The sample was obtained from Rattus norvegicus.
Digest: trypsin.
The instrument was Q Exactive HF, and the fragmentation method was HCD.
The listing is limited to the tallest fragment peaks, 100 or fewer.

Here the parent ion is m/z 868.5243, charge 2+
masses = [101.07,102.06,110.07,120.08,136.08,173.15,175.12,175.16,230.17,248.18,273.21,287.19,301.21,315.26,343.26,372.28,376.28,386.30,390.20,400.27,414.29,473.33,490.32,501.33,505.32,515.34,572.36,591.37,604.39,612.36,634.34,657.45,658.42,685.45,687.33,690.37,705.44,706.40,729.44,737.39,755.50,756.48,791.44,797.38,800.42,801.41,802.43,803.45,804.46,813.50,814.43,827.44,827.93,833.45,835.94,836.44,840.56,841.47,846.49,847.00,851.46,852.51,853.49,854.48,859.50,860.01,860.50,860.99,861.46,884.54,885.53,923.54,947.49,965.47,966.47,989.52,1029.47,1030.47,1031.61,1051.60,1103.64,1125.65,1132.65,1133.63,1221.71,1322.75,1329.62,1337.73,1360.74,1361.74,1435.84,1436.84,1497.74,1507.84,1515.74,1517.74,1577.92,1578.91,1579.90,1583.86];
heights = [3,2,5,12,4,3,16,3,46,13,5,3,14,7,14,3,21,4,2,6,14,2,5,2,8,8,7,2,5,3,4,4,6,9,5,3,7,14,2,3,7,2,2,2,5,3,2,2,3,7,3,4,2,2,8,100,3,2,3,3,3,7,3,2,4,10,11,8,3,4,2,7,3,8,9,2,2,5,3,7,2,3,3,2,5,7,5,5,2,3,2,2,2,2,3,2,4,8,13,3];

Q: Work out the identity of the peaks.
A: 376.28 [y1 +K(+229.16)], 505.32 [y2 +E], 604.39 [y3 +V], 705.44 [y4 +T], 852.51 [y5 +F], 923.54 [y6 +A], 1051.60 [y7 +Q], 1221.71 [y9 +GI], 1322.75 [y10 +T], 1435.84 [y11 +I], 301.21 [b1 +(+229.16)-A], 414.29 [b2 +I], 515.34 [b3 +T], 572.36 [b4 +G], 685.45 [b5 +I], 813.50 [b6 +Q], 884.54 [b7 +A], 1031.61 [b8 +F], 1132.65 [b9 +T], 273.21 [a1], 386.30 [a2], 657.45 [a5], 860.01 [parent-NH3 2+], 101.07 [imm Q], 102.06 [imm E], 120.08 [imm F], 230.17 [tag ion], 1436.84 [y11 13C]

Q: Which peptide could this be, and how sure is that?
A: (+229.16)-AITGIQAFTVEK(+229.16)
Est. probability: 0.99

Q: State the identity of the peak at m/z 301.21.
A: What appears at m/z 301.21 is b1, namely the first residue (A), charge 1+.

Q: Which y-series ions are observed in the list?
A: y1, y2, y3, y4, y5, y6, y7, y9, y10 and y11.